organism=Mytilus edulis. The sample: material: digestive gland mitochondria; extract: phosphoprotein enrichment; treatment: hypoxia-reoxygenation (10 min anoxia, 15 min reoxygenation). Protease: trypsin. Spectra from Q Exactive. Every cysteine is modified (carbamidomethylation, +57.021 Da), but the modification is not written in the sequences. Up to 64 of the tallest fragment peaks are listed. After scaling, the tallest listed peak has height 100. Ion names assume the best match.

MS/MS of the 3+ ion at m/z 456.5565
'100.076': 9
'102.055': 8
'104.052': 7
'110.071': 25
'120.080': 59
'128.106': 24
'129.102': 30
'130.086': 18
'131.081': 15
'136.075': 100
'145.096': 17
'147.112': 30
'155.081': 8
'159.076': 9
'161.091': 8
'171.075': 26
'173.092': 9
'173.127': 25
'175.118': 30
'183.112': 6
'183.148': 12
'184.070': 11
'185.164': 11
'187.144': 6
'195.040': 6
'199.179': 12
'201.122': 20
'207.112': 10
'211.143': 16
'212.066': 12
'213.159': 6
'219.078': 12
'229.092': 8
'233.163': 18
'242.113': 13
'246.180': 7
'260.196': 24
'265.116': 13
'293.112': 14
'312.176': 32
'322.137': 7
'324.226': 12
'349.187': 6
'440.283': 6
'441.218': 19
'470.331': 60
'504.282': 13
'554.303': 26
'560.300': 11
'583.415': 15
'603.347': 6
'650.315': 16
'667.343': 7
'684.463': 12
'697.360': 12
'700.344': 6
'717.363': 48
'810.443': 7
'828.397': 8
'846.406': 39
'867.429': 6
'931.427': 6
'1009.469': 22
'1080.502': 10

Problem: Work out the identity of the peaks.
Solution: y1 +R = 175.118 | y2 +H = 312.176 | y3 +E = 441.218 | y4 +L = 554.303 | y5 +Y = 717.363 | y6 +E = 846.406 | y7 +Y = 1009.469 | y8 +A = 1080.502 | b2 +VT = 201.122 | y5-NH3 = 700.344 | y6-H2O = 828.397 | b2-H2O = 183.112 | a2 = 173.127 | int(SAY) = 322.137 | imm. E = 102.055 | imm. H = 110.071 | imm. Y = 136.075

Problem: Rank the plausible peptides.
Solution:
  VTSAYEYLEHR: 0.99

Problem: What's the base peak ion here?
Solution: m/z 136.075: imm. Y, the immonium ion of tyrosine.

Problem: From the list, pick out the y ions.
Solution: y1, y2, y3, y4, y5, y6, y7 and y8.

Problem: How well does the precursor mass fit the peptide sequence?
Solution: That is an error of -3.0 ppm, since the calculated m/z is 456.5579.